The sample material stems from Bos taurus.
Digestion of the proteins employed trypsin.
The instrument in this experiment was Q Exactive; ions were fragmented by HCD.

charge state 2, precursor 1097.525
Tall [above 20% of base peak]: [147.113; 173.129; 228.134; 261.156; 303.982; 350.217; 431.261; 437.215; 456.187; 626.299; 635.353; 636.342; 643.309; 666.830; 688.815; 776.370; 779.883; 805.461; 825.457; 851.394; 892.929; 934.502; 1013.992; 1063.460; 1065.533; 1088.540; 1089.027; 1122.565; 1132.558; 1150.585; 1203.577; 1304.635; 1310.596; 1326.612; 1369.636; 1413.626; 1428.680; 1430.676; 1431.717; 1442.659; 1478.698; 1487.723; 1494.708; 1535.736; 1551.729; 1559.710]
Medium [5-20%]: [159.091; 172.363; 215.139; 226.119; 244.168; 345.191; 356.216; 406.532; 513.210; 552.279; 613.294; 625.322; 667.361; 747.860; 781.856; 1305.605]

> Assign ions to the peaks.
147.113 → y1
261.156 → y2
431.261 → y4
635.353 → y6
805.461 → y8
934.502 → y9
1065.533 → y10
1122.565 → y11
1326.612 → y13
1494.708 → y15
747.860 → y15++
1551.729 → y16
776.370 → y16++
228.134 → b3
1559.710 → b17
513.210 → b6-NH3
626.299 → b7-NH3
1089.027 → parent-NH3++
226.119 → int. GPA

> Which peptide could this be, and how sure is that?
GIGMGNLGPAGM[+15.9949]GMEGIGFGINK - confident

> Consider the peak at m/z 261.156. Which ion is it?
mz=261.156; ion=y2; description=the last 2 residues (NK), charge 1+

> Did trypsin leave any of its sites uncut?
The peptide contains none.

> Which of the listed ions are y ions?
y1, y2, y4, y6, y8, y9, y10, y11, y13, y15 and y16.